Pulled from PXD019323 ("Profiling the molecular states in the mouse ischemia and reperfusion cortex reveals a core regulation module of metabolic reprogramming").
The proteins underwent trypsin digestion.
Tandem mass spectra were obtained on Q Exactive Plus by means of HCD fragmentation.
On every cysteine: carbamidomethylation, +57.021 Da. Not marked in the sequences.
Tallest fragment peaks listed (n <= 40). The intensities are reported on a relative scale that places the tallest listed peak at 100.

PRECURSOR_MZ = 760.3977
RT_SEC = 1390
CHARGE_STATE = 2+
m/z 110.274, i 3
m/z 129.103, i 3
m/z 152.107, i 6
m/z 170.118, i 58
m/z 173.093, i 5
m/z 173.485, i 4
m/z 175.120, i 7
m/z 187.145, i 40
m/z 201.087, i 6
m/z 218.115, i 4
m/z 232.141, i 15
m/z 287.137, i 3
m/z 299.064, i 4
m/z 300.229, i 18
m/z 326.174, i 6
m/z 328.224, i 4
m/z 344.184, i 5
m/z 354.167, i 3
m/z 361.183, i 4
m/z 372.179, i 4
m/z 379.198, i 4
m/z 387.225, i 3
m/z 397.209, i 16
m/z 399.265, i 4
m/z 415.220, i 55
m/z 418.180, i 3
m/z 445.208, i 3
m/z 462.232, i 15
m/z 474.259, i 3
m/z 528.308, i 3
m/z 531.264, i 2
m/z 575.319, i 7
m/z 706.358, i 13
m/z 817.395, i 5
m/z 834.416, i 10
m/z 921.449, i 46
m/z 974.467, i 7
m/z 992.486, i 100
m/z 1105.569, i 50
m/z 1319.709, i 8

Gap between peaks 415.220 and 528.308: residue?
Gap of 113.088 observed, consistent with residue mass 113.084 for leucine or isoleucine (L/I).

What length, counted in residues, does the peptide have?
It has 13 residues.

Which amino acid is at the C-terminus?
Arginine, symbol R.

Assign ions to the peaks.
  175.120 y1 +R
  232.141 y2 +G
  361.183 y3 +E
  462.232 y4 +T
  575.319 y5 +I
  706.358 y6 +M
  834.416 y7 +Q
  921.449 y8 +S
  992.486 y9 +A
  1105.569 y10 +I
  1319.709 y11 +K[hydroxyisobutyryl]
  201.087 b2 +AE
  415.220 b3 +K[hydroxyisobutyryl]
  528.308 b4 +I
  445.208 y4-NH3
  817.395 y7-NH3
  974.467 y9-H2O
  397.209 b3-H2O
  173.093 a2
  387.225 a3
  287.137 ASQ internal
  300.229 K[hydroxyisobutyryl]I-CO internal
  326.174 EK[hydroxyisobutyryl]-H2O internal
  328.224 K[hydroxyisobutyryl]I internal
  344.184 EK[hydroxyisobutyryl] internal

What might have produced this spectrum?
AEK[hydroxyisobutyryl]IASQMITEGR
Confidence: 0.90

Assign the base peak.
At m/z 992.486: y9, corresponding to the last 9 residues (ASQMITEGR), charge 1+.

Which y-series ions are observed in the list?
y1, y2, y3, y4, y5, y6, y7, y8, y9, y10 and y11.

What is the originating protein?
COP9 signalosome complex subunit 4 (Cops4, O88544), residues 335 to 347.